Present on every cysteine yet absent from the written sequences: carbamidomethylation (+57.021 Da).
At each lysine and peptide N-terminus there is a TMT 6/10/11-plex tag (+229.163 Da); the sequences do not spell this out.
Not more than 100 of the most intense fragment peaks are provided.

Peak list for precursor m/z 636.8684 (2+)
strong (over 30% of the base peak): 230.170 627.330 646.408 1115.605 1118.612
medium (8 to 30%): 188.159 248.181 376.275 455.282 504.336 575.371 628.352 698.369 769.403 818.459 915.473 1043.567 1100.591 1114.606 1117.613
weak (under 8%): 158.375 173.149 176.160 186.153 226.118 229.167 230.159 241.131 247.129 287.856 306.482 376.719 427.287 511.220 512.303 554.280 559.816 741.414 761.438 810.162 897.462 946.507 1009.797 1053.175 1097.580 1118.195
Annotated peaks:
  376.275 y1
  504.336 y2
  575.371 y3
  646.408 y4
  761.438 y5
  818.459 y6
  946.507 y7
  455.282 b2
  512.303 b3
  627.330 b4
  698.369 b5
  769.403 b6
  897.462 b7
  427.287 a2
  741.414 a6
  628.352 precursor-NH3++
  230.170 whole tag
Interpretation: PQGDAAQK - very strong
Modified residues: only the fixed ones
Chemical formula: C49[13C]8H95N13[15N]2O17
Calculated monoisotopic mass: 1271.7239 Da
Mass error: -1.3 ppm
Matched intensity: 56%
Bonds covered: 7 of 7
Protein match: Alpha-1-antitrypsin (SERPINA1, P01009)
Residues: 27-34
Precursor neutral mass: 1271.722 Da
Specificity: one end was not made by the enzyme

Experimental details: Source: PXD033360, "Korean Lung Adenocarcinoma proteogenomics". The sample was obtained from Homo sapiens. Experimental condition: material: lung tissue; clinical group: never-smoker lung adenocarcinoma without EGFR or ALK alteration; extract: tryptic peptides, high-pH reversed-phase fraction, global proteome; fraction: 10. Protease: trypsin. Peptides were fragmented with HCD and the spectra were recorded on Q Exactive.